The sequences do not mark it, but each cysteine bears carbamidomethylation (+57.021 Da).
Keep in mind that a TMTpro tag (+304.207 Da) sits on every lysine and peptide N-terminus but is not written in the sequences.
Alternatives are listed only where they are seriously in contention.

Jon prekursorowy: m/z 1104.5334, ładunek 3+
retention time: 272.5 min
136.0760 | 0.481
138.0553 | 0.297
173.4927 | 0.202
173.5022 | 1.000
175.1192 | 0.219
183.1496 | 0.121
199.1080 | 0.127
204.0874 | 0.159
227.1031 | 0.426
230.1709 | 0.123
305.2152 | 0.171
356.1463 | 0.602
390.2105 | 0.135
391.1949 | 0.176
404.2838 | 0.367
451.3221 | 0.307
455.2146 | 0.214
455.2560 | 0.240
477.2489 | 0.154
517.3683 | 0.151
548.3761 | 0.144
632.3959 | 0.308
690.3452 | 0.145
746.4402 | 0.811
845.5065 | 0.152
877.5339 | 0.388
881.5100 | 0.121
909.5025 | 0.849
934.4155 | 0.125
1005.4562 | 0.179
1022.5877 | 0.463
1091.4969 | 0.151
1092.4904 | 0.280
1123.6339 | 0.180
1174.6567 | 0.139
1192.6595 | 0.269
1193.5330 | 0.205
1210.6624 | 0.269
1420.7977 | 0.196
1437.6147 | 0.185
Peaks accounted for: 136.0760 is imm Y, 175.1192 is y1, 199.1080 is internal PE-CO, 227.1031 is internal PE, 305.2152 is intact tag, 356.1463 is internal PEE, 391.1949 is y3, 404.2838 is b1, 455.2146 is internal PEEV, 517.3683 is b2, 632.3959 is b3, 690.3452 is y6, 746.4402 is b4, 881.5100 is a5, 909.5025 is b5, 934.4155 is y8, 1005.4562 is y9, 1022.5877 is b6, 1092.4904 is y10, 1123.6339 is b7, 1192.6595 is b8-H2O, 1193.5330 is y11, 1210.6624 is b8, 1420.7977 is b10, 1437.6147 is y13
Peptide: VLDNYLTSPLPEEVDETSAEDEGISQ(deam)R (prob. 90%)
PTMs: deamidation on Q26
Intensity explained: 67%
Cleavages seen: 17 of 26
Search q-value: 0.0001
Protein: Chloride intracellular channel protein 1 (Clic1, Q9Z1Q5)
Position in protein: 139-165
Neutral mass: 3310.578 Da
Order taken from the database: P9-L10, P11-V14, D15-E16, E20-D21, E22-I24, S25-Q26

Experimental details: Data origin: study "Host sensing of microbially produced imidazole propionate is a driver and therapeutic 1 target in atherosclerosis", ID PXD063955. The analysed material came from Mus musculus. Proteolysis: trypsin. Mass spectrometer Orbitrap Fusion, fragmentation HCD.